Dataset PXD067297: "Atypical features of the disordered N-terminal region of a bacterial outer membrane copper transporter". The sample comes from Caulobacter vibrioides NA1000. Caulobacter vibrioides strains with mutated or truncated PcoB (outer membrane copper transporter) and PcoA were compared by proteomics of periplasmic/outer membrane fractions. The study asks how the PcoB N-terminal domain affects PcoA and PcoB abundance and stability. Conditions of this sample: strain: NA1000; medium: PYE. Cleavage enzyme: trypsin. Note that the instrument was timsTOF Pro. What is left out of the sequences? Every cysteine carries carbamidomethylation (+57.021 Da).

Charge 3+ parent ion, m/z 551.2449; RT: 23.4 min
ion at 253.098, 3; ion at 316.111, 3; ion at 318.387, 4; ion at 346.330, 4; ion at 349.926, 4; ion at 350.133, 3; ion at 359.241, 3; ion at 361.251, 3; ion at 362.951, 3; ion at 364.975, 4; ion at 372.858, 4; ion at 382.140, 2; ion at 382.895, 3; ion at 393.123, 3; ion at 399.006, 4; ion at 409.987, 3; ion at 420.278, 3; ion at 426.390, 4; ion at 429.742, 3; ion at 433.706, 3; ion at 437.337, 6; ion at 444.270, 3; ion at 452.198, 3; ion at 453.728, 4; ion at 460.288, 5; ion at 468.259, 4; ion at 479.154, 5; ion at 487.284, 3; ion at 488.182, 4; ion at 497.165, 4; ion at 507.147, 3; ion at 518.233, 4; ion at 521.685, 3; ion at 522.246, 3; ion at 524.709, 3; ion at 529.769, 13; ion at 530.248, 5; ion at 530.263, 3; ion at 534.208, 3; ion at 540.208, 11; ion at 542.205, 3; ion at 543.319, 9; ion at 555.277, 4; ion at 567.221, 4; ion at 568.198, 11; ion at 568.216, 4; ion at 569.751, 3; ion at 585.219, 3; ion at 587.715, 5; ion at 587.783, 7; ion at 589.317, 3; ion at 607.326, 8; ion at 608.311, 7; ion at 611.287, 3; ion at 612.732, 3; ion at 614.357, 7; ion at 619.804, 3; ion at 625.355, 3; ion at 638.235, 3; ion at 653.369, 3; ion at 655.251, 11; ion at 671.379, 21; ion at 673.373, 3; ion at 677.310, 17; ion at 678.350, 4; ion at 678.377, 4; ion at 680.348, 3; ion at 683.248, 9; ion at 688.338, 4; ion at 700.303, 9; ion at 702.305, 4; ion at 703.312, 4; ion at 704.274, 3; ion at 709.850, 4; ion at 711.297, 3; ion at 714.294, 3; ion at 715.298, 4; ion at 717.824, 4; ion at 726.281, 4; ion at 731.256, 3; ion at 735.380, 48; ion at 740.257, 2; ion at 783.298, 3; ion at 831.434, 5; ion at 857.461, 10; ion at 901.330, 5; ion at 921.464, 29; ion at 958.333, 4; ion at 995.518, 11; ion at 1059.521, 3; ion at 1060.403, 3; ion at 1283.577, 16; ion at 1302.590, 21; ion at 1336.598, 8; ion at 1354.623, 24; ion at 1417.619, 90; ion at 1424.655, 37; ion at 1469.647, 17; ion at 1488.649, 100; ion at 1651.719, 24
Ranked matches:
1. YADEDHWGAM[Oxidation]TALR 99%
Molecular formula: C71H102N20O24S
Precursor error: +1.9 ppm
Organism: Caulobacter vibrioides
Stretches of unproven order: E4-D5, A12-R14
Ions assigned: {"350.133": "b3+", "359.241": "y3+", "460.288": "y4+", "497.165": "int DEDH", "529.769": "y9++", "568.216": "int EDHW", "587.715": "b10-H2O++", "589.317": "y5-H2O+", "607.326": "y5+", "638.235": "b11-H2O++", "678.350": "y6+", "700.303": "y12-H2O++", "731.256": "b6+", "735.380": "y7+", "857.461": "y8-CH4SO+", "921.464": "y8+", "1302.590": "y11+", "1417.619": "y12+", "1424.655": "y13-CH4SO+", "1488.649": "y13+", "1651.719": "parent+"}